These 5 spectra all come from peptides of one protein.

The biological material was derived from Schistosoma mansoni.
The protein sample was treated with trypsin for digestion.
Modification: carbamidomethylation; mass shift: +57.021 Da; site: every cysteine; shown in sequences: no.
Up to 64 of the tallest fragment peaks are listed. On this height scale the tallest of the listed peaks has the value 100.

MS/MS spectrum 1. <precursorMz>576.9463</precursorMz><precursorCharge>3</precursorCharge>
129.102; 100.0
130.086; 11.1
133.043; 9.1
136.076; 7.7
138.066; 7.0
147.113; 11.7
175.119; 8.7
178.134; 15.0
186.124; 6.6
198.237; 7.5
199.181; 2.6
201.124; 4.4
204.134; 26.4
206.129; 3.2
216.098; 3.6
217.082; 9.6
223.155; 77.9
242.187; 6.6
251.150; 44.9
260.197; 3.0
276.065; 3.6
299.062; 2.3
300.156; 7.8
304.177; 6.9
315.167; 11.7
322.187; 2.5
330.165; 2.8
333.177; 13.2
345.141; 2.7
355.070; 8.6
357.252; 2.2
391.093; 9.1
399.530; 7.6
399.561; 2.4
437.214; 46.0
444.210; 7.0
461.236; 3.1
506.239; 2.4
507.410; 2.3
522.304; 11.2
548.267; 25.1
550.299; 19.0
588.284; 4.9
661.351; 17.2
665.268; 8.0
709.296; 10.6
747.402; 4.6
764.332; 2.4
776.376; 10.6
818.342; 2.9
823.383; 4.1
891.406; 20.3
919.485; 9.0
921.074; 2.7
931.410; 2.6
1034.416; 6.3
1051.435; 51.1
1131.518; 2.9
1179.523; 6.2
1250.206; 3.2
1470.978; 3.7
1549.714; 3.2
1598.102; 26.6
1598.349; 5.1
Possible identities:
1. HIADIKCDDLSQEGK	very strong, 99%
Fragment annotation:
129.102; 100.0 y1-H2O
130.086; 11.1 y1-NH3
133.043; 9.1 imm(C(cam))
136.076; 7.7 n/a
138.066; 7.0 n/a
147.113; 11.7 y1
175.119; 8.7 n/a
178.134; 15.0 n/a
186.124; 6.6 y2-H2O
198.237; 7.5 n/a
199.181; 2.6 n/a
201.124; 4.4 int LS
204.134; 26.4 y2
206.129; 3.2 n/a
216.098; 3.6 int SQ
217.082; 9.6 n/a
223.155; 77.9 a2
242.187; 6.6 int IK
251.150; 44.9 b2
260.197; 3.0 n/a
276.065; 3.6 int CD
299.062; 2.3 n/a
300.156; 7.8 int IAD
304.177; 6.9 b3-H2O
315.167; 11.7 y3-H2O
322.187; 2.5 b3
330.165; 2.8 n/a
333.177; 13.2 y3
345.141; 2.7 int SQE
355.070; 8.6 n/a
357.252; 2.2 n/a
391.093; 9.1 int CDD
399.530; 7.6 n/a
399.561; 2.4 n/a
437.214; 46.0 b4
444.210; 7.0 y4-NH3
461.236; 3.1 y4
506.239; 2.4 n/a
507.410; 2.3 n/a
522.304; 11.2 a5
548.267; 25.1 y5
550.299; 19.0 b5
588.284; 4.9 n/a
661.351; 17.2 y6
665.268; 8.0 n/a
709.296; 10.6 n/a
747.402; 4.6 n/a
764.332; 2.4 n/a
776.376; 10.6 y7
818.342; 2.9 n/a
823.383; 4.1 n/a
891.406; 20.3 y8
919.485; 9.0 n/a
921.074; 2.7 n/a
931.410; 2.6 n/a
1034.416; 6.3 y9-NH3
1051.435; 51.1 y9
1131.518; 2.9 n/a
1179.523; 6.2 y10
1250.206; 3.2 n/a
1470.978; 3.7 n/a
1549.714; 3.2 n/a
1598.102; 26.6 n/a
1598.349; 5.1 n/a

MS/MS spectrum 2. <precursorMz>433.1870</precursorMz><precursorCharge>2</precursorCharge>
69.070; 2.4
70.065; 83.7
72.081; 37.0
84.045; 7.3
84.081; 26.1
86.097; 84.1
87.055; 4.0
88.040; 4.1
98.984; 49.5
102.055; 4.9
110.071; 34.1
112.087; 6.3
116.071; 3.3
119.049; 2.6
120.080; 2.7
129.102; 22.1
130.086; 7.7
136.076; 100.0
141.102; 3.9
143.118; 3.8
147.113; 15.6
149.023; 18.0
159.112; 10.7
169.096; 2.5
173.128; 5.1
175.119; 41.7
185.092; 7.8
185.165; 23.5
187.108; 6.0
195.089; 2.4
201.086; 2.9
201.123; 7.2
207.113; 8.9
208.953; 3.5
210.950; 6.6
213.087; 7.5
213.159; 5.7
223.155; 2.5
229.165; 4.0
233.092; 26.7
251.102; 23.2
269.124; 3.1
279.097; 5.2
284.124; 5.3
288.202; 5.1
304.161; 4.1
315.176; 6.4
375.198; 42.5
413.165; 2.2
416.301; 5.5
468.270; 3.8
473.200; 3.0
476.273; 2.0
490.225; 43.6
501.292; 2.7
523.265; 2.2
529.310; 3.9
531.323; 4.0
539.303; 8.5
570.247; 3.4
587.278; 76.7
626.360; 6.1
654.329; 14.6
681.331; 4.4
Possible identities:
1. YDPDAER	very strong, 99%
Fragment annotation:
69.070; 2.4 n/a
70.065; 83.7 imm(P)
72.081; 37.0 n/a
84.045; 7.3 imm(E-H2O)
84.081; 26.1 n/a
86.097; 84.1 n/a
87.055; 4.0 n/a
88.040; 4.1 imm(D)
98.984; 49.5 n/a
102.055; 4.9 imm(E)
110.071; 34.1 n/a
112.087; 6.3 imm(R-NH3)
116.071; 3.3 n/a
119.049; 2.6 n/a
120.080; 2.7 n/a
129.102; 22.1 n/a
130.086; 7.7 n/a
136.076; 100.0 imm(Y)
141.102; 3.9 n/a
143.118; 3.8 n/a
147.113; 15.6 n/a
149.023; 18.0 n/a
159.112; 10.7 n/a
169.096; 2.5 n/a
173.128; 5.1 n/a
175.119; 41.7 y1
185.092; 7.8 int DP-CO
185.165; 23.5 n/a
187.108; 6.0 n/a
195.089; 2.4 n/a
201.086; 2.9 int AE
201.123; 7.2 n/a
207.113; 8.9 n/a
208.953; 3.5 n/a
210.950; 6.6 n/a
213.087; 7.5 int DP
213.159; 5.7 n/a
223.155; 2.5 n/a
229.165; 4.0 n/a
233.092; 26.7 n/a
251.102; 23.2 a2
269.124; 3.1 n/a
279.097; 5.2 b2
284.124; 5.3 int PDA
288.202; 5.1 n/a
304.161; 4.1 y2
315.176; 6.4 n/a
375.198; 42.5 y3
413.165; 2.2 int PDAE
416.301; 5.5 n/a
468.270; 3.8 n/a
473.200; 3.0 y4-NH3
476.273; 2.0 n/a
490.225; 43.6 y4
501.292; 2.7 n/a
523.265; 2.2 n/a
529.310; 3.9 n/a
531.323; 4.0 n/a
539.303; 8.5 n/a
570.247; 3.4 y5-NH3
587.278; 76.7 y5
626.360; 6.1 n/a
654.329; 14.6 n/a
681.331; 4.4 n/a

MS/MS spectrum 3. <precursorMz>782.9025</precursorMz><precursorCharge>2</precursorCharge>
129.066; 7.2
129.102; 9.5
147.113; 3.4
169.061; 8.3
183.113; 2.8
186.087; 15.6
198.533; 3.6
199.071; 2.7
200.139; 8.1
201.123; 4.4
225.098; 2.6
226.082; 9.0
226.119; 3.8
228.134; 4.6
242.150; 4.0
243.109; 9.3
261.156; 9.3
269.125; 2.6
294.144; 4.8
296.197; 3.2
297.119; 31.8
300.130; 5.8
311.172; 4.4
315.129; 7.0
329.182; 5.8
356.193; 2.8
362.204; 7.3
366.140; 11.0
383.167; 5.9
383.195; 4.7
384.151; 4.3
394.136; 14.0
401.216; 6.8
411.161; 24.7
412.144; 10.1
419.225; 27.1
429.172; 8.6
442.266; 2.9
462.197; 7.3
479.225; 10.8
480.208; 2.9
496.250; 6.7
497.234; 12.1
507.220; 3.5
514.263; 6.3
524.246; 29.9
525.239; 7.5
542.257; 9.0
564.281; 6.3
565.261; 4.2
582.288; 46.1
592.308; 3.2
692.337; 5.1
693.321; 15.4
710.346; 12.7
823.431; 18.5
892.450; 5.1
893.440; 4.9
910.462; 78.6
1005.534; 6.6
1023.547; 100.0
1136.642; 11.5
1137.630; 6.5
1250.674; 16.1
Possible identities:
1. EGQNIISLQYGTNK	very strong, 99%
Fragment annotation:
129.066; 7.2 n/a
129.102; 9.5 y1-H2O
147.113; 3.4 y1
169.061; 8.3 b2-H2O
183.113; 2.8 int IS-H2O
186.087; 15.6 int GQ
198.533; 3.6 n/a
199.071; 2.7 n/a
200.139; 8.1 int NI-CO
201.123; 4.4 int IS
225.098; 2.6 n/a
226.082; 9.0 n/a
226.119; 3.8 n/a
228.134; 4.6 int NI
242.150; 4.0 int LQ
243.109; 9.3 int QN
261.156; 9.3 y2
269.125; 2.6 n/a
294.144; 4.8 n/a
296.197; 3.2 n/a
297.119; 31.8 b3-H2O
300.130; 5.8 int GQN
311.172; 4.4 int SLQ-H2O
315.129; 7.0 b3
329.182; 5.8 int SLQ
356.193; 2.8 int QNI
362.204; 7.3 y3
366.140; 11.0 n/a
383.167; 5.9 n/a
383.195; 4.7 n/a
384.151; 4.3 n/a
394.136; 14.0 n/a
401.216; 6.8 y4-H2O
411.161; 24.7 b4-H2O
412.144; 10.1 b4-NH3
419.225; 27.1 y4
429.172; 8.6 b4
442.266; 2.9 int ISLQ
462.197; 7.3 n/a
479.225; 10.8 n/a
480.208; 2.9 n/a
496.250; 6.7 n/a
497.234; 12.1 n/a
507.220; 3.5 n/a
514.263; 6.3 a5
524.246; 29.9 b5-H2O
525.239; 7.5 n/a
542.257; 9.0 b5
564.281; 6.3 y5-H2O
565.261; 4.2 y5-NH3
582.288; 46.1 y5
592.308; 3.2 n/a
692.337; 5.1 y6-H2O
693.321; 15.4 y6-NH3
710.346; 12.7 y6
823.431; 18.5 y7
892.450; 5.1 y8-H2O
893.440; 4.9 y8-NH3
910.462; 78.6 y8
1005.534; 6.6 y9-H2O
1023.547; 100.0 y9
1136.642; 11.5 n/a
1137.630; 6.5 n/a
1250.674; 16.1 y11

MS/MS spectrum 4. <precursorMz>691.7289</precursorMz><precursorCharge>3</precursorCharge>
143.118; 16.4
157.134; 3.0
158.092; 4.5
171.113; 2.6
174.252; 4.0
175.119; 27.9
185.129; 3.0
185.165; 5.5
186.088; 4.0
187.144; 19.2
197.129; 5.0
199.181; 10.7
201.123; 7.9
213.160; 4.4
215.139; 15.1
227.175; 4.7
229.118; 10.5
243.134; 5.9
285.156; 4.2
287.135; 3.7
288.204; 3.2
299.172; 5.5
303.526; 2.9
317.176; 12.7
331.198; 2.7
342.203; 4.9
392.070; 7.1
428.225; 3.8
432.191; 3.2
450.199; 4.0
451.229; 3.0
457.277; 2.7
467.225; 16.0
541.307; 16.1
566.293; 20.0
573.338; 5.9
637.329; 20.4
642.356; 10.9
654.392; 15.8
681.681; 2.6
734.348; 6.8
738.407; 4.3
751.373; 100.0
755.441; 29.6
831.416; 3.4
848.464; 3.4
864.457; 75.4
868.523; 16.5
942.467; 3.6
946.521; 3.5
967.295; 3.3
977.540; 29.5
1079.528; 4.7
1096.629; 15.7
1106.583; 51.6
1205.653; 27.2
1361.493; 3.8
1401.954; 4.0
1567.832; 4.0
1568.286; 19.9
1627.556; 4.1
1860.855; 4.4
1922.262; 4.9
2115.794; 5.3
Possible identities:
1. TLKNGQILVELINAVYER	very strong, 99%
Fragment annotation:
143.118; 16.4 int AV-CO
157.134; 3.0 n/a
158.092; 4.5 y1-NH3
171.113; 2.6 int AV
174.252; 4.0 n/a
175.119; 27.9 y1
185.129; 3.0 n/a
185.165; 5.5 int LV-CO
186.088; 4.0 int GQ
187.144; 19.2 a2
197.129; 5.0 b2-H2O
199.181; 10.7 int IL-CO
201.123; 7.9 int VE-CO
213.160; 4.4 int LV
215.139; 15.1 b2
227.175; 4.7 int IL
229.118; 10.5 int VE
243.134; 5.9 int EL
285.156; 4.2 int NAV
287.135; 3.7 y2-NH3
288.204; 3.2 n/a
299.172; 5.5 int GQI
303.526; 2.9 n/a
317.176; 12.7 n/a
331.198; 2.7 n/a
342.203; 4.9 int LVE
392.070; 7.1 n/a
428.225; 3.8 int KNGQ
432.191; 3.2 n/a
450.199; 4.0 y3-NH3
451.229; 3.0 n/a
457.277; 2.7 b4
467.225; 16.0 y3
541.307; 16.1 n/a
566.293; 20.0 y4
573.338; 5.9 n/a
637.329; 20.4 y5
642.356; 10.9 b6
654.392; 15.8 n/a
681.681; 2.6 n/a
734.348; 6.8 y6-NH3
738.407; 4.3 b7-NH3
751.373; 100.0 y6
755.441; 29.6 b7
831.416; 3.4 n/a
848.464; 3.4 n/a
864.457; 75.4 y7
868.523; 16.5 b8
942.467; 3.6 n/a
946.521; 3.5 n/a
967.295; 3.3 n/a
977.540; 29.5 y8
1079.528; 4.7 n/a
1096.629; 15.7 b10
1106.583; 51.6 y9
1205.653; 27.2 y10
1361.493; 3.8 n/a
1401.954; 4.0 n/a
1567.832; 4.0 n/a
1568.286; 19.9 n/a
1627.556; 4.1 n/a
1860.855; 4.4 n/a
1922.262; 4.9 n/a
2115.794; 5.3 n/a

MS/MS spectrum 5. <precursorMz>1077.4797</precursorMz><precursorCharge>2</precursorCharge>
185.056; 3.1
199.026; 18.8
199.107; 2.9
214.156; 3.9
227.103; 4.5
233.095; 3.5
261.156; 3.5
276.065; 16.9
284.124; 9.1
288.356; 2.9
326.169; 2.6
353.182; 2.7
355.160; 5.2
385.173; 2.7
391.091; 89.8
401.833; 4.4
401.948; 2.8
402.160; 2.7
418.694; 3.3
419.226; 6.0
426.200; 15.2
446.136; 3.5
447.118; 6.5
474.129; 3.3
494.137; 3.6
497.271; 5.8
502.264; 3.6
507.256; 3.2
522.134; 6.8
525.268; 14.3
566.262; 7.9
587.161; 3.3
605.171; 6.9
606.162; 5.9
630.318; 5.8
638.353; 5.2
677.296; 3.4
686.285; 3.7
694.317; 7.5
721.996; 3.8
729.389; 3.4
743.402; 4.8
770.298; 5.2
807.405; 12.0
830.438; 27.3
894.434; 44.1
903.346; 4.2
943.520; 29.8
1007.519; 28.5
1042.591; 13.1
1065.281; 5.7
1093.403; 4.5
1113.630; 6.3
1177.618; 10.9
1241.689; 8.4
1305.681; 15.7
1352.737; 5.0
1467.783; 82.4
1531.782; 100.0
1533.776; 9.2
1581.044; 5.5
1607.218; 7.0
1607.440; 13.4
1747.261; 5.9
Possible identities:
1. CDDMTPEGAAVISLQM[+15.9949]GTNK	very strong, 99%
Fragment annotation:
185.056; 3.1 n/a
199.026; 18.8 n/a
199.107; 2.9 int TP
214.156; 3.9 n/a
227.103; 4.5 int PE
233.095; 3.5 int MT
261.156; 3.5 y2
276.065; 16.9 b2
284.124; 9.1 int PEG
288.356; 2.9 n/a
326.169; 2.6 n/a
353.182; 2.7 n/a
355.160; 5.2 int PEGA
385.173; 2.7 int TPEG
391.091; 89.8 b3
401.833; 4.4 n/a
401.948; 2.8 n/a
402.160; 2.7 n/a
418.694; 3.3 n/a
419.226; 6.0 y4
426.200; 15.2 int PEGAA
446.136; 3.5 n/a
447.118; 6.5 n/a
474.129; 3.3 n/a
494.137; 3.6 a4
497.271; 5.8 n/a
502.264; 3.6 y5-CH4SO
507.256; 3.2 n/a
522.134; 6.8 b4
525.268; 14.3 int PEGAAV
566.262; 7.9 y5
587.161; 3.3 n/a
605.171; 6.9 b5-H2O
606.162; 5.9 n/a
630.318; 5.8 y6-CH4SO
638.353; 5.2 n/a
677.296; 3.4 y6-NH3
686.285; 3.7 n/a
694.317; 7.5 y6
721.996; 3.8 n/a
729.389; 3.4 n/a
743.402; 4.8 y7-CH4SO
770.298; 5.2 n/a
807.405; 12.0 y7
830.438; 27.3 y8-CH4SO
894.434; 44.1 y8
903.346; 4.2 n/a
943.520; 29.8 y9-CH4SO
1007.519; 28.5 y9
1042.591; 13.1 y10-CH4SO
1065.281; 5.7 n/a
1093.403; 4.5 n/a
1113.630; 6.3 y11-CH4SO
1177.618; 10.9 y11
1241.689; 8.4 y13-CH4SO
1305.681; 15.7 y13
1352.737; 5.0 n/a
1467.783; 82.4 y15-CH4SO
1531.782; 100.0 y15
1533.776; 9.2 n/a
1581.044; 5.5 n/a
1607.218; 7.0 n/a
1607.440; 13.4 n/a
1747.261; 5.9 n/a

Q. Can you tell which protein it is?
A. Calponin (A0A3Q0KL35).

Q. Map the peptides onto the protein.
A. YDPDAER (22-28), TLKNGQILVELINAVYER (52-69), CDDMTPEGAAVISLQMGTNK (204-223), HIADIKCDDLSQEGK (237-251), EGQNIISLQYGTNK (288-301).

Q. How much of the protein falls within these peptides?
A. That is 74 of 361 residues, so 20%.